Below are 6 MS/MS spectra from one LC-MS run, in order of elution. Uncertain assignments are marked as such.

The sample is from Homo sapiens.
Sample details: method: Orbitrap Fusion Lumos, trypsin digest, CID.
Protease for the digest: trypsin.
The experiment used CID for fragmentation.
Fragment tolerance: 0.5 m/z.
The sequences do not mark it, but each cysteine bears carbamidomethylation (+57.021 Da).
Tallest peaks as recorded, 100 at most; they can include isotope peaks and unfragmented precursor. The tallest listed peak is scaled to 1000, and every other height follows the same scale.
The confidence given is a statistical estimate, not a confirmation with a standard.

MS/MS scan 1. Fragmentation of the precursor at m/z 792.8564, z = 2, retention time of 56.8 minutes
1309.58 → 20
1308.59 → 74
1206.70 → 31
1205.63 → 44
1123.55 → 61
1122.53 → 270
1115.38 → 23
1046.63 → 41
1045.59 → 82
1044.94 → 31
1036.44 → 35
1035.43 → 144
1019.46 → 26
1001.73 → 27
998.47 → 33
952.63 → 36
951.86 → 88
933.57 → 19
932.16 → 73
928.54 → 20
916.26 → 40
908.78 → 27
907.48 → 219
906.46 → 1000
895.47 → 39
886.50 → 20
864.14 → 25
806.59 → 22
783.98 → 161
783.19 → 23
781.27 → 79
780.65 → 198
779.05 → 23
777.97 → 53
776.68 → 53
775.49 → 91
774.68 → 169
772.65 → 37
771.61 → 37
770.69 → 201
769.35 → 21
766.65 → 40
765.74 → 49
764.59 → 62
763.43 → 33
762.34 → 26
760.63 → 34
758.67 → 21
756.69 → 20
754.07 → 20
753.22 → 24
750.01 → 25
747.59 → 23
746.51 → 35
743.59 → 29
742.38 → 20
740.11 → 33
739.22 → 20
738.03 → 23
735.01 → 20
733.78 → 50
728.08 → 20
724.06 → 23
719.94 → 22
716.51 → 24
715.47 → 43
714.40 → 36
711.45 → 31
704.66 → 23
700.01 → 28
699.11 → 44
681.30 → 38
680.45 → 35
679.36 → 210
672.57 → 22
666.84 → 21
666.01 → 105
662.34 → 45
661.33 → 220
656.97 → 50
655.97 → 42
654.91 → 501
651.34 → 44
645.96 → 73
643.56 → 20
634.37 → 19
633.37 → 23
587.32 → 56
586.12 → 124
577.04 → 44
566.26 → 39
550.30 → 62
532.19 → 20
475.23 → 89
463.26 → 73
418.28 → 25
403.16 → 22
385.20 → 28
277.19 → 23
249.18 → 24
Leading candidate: YLWSEPQN(deam)CSATK
Estimated probability: 98%
Fragment ions: 249.18 [a2], 277.19 [b2], 463.26 [b3], 550.30 [b4], 566.26 [y5], 651.34 [a5], 654.91 [y11++], 661.33 [b5-H2O], 679.36 [b5], 680.45 [b5 iso1], 681.30 [y6], 783.98 [p-H2O++], 886.50 [b7-H2O], 906.46 [y8], 907.48 [y8 iso1], 1019.46 [b8], 1035.43 [y9], 1036.44 [y9 iso1], 1122.53 [y10], 1123.55 [y10 iso1], 1308.59 [y11]

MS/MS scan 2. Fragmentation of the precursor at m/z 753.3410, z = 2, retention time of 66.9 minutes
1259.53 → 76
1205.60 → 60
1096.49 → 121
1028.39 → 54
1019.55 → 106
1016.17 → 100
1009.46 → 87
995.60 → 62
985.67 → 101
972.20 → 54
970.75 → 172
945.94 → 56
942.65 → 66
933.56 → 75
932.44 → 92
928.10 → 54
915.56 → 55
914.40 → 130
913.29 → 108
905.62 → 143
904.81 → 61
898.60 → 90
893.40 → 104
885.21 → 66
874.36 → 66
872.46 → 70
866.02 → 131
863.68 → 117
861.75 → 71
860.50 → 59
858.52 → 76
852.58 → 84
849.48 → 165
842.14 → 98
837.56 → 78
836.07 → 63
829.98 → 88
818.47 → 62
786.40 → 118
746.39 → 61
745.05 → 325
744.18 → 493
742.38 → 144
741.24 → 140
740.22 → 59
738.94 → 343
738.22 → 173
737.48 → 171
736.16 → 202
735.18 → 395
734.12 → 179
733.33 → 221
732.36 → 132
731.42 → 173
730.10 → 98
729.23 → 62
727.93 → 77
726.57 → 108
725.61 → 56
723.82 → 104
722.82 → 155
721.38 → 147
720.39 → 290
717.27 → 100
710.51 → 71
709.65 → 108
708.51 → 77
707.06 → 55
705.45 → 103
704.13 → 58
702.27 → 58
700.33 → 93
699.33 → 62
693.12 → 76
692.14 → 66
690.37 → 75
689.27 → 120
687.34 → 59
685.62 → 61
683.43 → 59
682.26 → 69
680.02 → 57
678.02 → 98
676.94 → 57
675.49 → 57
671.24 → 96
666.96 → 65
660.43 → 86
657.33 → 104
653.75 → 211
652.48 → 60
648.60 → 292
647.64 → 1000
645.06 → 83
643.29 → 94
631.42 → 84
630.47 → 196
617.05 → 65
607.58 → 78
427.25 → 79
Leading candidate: VFYSCEPGYDLR
Estimated probability: 80%
Competing matches: something else - 20%
Fragment ions: 630.47 [y10++], 657.33 [b5], 702.27 [y6-H2O], 720.39 [y6], 721.38 [y6 iso1], 744.18 [p-H2O++], 786.40 [b6], 849.48 [y7], 1009.46 [y8], 1096.49 [y9], 1259.53 [y10]

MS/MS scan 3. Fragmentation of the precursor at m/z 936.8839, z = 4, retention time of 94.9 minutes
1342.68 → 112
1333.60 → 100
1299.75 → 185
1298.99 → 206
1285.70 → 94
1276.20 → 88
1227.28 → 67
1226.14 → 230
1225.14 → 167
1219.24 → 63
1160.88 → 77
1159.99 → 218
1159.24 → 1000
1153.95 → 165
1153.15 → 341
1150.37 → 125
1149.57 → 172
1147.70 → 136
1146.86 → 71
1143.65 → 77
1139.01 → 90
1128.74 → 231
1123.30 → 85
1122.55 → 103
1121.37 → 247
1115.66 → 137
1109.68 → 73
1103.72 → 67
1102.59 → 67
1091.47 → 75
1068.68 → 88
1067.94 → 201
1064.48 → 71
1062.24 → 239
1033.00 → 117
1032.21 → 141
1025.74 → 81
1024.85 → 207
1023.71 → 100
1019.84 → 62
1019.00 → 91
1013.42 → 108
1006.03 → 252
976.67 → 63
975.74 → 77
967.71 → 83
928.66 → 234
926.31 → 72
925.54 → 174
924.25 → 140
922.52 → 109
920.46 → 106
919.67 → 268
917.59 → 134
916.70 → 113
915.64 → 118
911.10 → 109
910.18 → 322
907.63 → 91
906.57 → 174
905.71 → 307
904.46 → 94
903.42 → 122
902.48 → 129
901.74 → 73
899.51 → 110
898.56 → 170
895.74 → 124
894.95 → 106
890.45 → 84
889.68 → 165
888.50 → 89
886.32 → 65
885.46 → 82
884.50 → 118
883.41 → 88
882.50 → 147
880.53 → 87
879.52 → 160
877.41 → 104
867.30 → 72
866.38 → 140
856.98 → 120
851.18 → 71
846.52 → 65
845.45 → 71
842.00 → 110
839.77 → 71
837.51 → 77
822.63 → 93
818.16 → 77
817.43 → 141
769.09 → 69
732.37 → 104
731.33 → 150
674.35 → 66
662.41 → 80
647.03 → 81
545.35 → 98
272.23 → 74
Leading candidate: VDCRDSSDEIN(deam)CTEICLHNEFSCGNGECIPR
Estimated probability: 60%
Competing matches: VDCRDSSDEINCTEICLHN(deam)EFSCGNGECIPR - 15%; VDCRDSSDEINCTEICLHNEFSCGN(deam)GECIPR - 15%
The fragments leave the site open.
Fragment ions, assuming the first: 272.23 [y2], 545.35 [y4], 647.03 [b11++], 674.35 [y5], 731.33 [y6], 842.00 [b14++], 845.45 [y7], 898.56 [b15++], 902.48 [y8], 1032.21 [y17++], 1062.24 [y9], 1064.48 [b9], 1146.86 [y19++], 1149.57 [y10], 1225.14 [b20++]

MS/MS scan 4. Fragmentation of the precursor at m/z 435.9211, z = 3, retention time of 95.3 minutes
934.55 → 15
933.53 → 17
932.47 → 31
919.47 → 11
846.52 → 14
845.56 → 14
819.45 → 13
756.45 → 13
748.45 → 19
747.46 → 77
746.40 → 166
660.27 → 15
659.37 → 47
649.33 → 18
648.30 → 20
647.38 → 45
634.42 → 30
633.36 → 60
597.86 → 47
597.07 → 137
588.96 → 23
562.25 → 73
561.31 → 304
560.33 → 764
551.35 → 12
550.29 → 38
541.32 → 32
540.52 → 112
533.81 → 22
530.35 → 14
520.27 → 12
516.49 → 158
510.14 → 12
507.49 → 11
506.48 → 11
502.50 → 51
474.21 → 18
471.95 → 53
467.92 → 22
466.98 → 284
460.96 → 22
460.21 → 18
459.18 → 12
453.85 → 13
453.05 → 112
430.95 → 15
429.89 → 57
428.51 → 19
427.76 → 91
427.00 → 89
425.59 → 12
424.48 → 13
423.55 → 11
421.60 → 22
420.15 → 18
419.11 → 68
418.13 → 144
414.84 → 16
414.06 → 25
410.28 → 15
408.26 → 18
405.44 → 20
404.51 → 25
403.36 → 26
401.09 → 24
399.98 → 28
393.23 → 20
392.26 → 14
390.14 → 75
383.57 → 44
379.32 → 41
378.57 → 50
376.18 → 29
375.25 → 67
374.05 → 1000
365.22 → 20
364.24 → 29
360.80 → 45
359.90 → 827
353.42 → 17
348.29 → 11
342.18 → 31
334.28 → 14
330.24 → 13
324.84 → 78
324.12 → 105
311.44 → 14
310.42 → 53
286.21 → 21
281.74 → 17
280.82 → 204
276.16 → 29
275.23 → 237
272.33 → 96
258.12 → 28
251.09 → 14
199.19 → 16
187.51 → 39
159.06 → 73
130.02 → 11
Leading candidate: LLHWPVWVGAK
Estimated probability: 99%
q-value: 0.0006
Specificity: one end was not made by the enzyme
Fragment ions: 159.06 [imm(W)], 275.23 [y3], 280.82 [y5++], 324.12 [b5++], 364.24 [b3], 374.05 [y4 or b6++], 466.98 [b7++], 471.95 [y8++], 516.49 [b8++], 540.52 [y9++], 550.29 [b4], 551.35 [b4 iso1], 560.33 [y5], 561.31 [y5 iso1], 597.07 [y10++], 647.38 [b5], 648.30 [b5 iso1], 659.37 [y6], 660.27 [y6 iso1], 746.40 [b6], 747.46 [b6 iso1], 932.47 [b7], 933.53 [b7 iso1]

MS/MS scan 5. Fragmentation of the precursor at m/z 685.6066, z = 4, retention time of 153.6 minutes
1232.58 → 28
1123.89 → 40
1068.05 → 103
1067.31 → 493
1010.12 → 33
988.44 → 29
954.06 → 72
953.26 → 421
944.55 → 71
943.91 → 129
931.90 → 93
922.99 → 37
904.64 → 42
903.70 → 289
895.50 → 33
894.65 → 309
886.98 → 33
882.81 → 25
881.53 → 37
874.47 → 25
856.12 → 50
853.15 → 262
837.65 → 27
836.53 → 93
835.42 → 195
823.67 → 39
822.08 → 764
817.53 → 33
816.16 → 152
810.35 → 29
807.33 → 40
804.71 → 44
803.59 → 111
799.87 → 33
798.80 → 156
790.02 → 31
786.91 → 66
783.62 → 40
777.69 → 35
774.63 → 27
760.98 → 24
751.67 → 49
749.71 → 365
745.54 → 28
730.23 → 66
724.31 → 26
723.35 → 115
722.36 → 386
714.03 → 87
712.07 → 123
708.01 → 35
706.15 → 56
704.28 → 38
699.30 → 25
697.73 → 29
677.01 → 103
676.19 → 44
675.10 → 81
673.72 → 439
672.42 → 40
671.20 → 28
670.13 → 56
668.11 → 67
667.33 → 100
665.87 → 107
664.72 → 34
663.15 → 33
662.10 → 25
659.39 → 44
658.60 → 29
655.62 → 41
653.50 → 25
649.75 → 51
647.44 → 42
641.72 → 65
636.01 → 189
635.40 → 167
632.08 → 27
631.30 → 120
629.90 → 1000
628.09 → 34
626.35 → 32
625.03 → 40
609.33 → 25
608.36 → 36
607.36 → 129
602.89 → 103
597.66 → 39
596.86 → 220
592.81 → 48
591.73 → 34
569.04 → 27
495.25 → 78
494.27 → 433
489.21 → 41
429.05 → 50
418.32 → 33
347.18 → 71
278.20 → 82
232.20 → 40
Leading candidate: HLLEYIN(deam)ETHPGTVVTVLDLFDGR
Estimated probability: 80%
Competing matches: something else - 20%
Fragment ions: 232.20 [y2], 347.18 [y3], 494.27 [y4], 495.25 [y4 iso1], 602.89 [b16+++], 607.36 [y5], 608.36 [y5 iso1], 636.01 [b17+++], 673.72 [b18+++], 675.10 [b11++], 712.07 [b19+++], 722.36 [y6], 723.35 [y6 iso1], 749.71 [b20+++ or y20+++], 798.80 [b21+++], 803.59 [b14++], 835.42 [y7], 836.53 [y7 iso1], 853.15 [b15++], 894.65 [b16-H2O++], 903.70 [b16++], 943.91 [b17-H2O++], 953.26 [b17++], 1067.31 [b19++]

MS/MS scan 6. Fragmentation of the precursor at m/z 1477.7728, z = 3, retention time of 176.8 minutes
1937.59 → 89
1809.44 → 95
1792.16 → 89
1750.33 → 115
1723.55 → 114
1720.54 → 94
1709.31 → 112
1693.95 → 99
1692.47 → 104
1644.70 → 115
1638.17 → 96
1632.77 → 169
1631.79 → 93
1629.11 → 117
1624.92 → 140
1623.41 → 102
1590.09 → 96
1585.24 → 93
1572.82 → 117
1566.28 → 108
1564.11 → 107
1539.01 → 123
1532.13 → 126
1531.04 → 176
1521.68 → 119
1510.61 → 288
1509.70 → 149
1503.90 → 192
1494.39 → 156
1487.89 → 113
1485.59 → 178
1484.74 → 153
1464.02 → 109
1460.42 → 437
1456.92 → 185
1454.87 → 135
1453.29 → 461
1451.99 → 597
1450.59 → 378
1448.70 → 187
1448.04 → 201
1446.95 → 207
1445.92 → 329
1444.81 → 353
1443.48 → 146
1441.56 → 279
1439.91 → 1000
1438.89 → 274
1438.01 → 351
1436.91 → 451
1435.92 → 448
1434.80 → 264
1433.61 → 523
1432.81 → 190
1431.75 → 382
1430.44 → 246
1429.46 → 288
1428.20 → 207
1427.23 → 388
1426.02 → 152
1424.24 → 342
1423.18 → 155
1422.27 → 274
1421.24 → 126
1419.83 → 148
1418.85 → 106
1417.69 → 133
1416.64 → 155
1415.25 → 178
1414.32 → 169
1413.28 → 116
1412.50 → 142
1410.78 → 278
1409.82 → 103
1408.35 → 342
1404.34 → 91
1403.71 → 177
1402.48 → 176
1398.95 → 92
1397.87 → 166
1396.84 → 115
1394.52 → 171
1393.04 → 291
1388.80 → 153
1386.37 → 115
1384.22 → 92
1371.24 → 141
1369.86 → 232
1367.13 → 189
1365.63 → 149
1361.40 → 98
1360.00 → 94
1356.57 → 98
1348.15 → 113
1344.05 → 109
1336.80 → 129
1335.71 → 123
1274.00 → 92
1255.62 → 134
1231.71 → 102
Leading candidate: ELEDFKLQHGSILGFPKAKPYEGSILEADCDILIPAASEK picked at isotope +2
Estimated probability: 30%
Competing matches: something else - 70%
Fragment ions: 1336.80 [b24++], 1431.75 [y26++], 1460.42 [y27++], 1644.70 [y15]